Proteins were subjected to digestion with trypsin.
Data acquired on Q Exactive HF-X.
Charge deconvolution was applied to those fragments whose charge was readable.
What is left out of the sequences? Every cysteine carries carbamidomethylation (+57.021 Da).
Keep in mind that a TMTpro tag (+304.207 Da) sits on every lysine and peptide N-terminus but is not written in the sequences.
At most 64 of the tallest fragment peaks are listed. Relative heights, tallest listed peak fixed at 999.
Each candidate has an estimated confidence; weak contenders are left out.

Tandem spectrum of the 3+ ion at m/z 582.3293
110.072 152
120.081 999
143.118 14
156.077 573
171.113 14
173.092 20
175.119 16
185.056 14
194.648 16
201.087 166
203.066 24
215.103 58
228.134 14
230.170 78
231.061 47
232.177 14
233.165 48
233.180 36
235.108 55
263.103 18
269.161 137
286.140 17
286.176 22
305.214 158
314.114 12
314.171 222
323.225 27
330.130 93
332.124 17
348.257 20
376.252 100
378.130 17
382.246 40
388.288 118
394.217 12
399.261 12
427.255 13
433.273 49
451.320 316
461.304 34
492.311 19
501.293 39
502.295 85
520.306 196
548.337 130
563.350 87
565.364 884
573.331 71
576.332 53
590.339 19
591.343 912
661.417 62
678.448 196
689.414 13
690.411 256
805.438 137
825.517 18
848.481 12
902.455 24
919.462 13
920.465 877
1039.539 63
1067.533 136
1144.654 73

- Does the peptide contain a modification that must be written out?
  No modifications to list.

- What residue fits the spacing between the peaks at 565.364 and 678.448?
  Difference 113.084, in line with leucine or isoleucine (L/I) (residue mass 113.084).

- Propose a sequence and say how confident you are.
  AGSAVDDFINK (secure)

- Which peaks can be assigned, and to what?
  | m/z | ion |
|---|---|
| 120.081 | imm F |
| 591.343 | b4 |
| 565.364 | y2 |
| 920.465 | b7 |
| 451.320 | y1 |
| 690.411 | b5 |
| 520.306 | b3 |
| 678.448 | y3 |
| 305.214 | whole tag |
| 805.438 | b6 |
| 1067.533 | b8 |
| 548.337 | y2-17 |
| 376.252 | b1 |
| 330.130 | internal VDD |
| 563.350 | a4 |
| 502.295 | b3-18 |
| 573.331 | b4-18 |
| 1039.539 | a8 |
| 661.417 | y3-17 |
| 215.103 | internal VD |
| 235.108 | internal DF-28 |
| 576.332 | p-18^3 |
| 433.273 | b2 |
| 231.061 | internal DD |
| 902.455 | b7-18 |
| 203.066 | internal DD-28 |
| 348.257 | a1 |
| 492.311 | a3 |
| 263.103 | internal DF |
| 825.517 | y4 |
| 286.140 | internal AVD |
| 378.130 | internal DDF |
| 228.134 | internal IN |
| 143.118 | internal AV-28 |
| 171.113 | internal AV |

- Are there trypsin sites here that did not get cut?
  None present.

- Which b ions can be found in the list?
  b1, b2, b3, b4, b5, b6, b7 and b8.

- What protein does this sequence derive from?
  6-phosphogluconate dehydrogenase, decarboxylating (PGD, A0A9F5IKN9), residues 64 to 74.